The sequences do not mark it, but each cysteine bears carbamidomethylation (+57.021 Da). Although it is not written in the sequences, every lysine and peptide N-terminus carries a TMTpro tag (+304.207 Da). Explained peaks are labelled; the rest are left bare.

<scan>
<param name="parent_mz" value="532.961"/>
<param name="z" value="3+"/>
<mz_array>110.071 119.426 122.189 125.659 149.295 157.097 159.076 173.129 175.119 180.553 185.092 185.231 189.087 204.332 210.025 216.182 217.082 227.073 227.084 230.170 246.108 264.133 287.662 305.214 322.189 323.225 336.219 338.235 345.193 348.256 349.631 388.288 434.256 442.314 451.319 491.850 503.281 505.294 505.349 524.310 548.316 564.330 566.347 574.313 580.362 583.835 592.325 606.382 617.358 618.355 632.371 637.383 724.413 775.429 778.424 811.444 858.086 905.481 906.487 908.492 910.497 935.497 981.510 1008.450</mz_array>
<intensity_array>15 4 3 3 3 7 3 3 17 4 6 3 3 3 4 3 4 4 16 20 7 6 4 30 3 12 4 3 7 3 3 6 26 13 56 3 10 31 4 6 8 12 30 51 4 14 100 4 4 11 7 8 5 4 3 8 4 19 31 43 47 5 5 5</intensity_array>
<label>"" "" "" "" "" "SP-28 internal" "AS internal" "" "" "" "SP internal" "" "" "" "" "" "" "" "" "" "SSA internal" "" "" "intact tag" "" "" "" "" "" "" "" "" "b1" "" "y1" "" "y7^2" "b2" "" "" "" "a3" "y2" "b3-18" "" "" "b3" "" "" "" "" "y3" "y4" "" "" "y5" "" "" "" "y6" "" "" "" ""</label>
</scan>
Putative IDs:
#1 EASPPSSADK, 0.99
Chemical formula: C56[13C]14H115N13[15N]4O24 | Calculated monoisotopic mass: 1595.8652 Da | Intensity explained: 54% | Backbone bonds with an ion: 9 of 9 | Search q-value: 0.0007 | Source protein: Microtubule-associated protein 2 (Map2, P15146) | Protein positions: 937-946 | Observed mass: 1595.861 Da | Order not shown by the fragments: none

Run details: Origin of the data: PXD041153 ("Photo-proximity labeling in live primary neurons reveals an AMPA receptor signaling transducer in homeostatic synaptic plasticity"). Source species: Rattus norvegicus. The sample: material: primary neurons. The digestion used trypsin. Run on Orbitrap Exploris 480. Note that fragments of known charge are reported as if singly charged.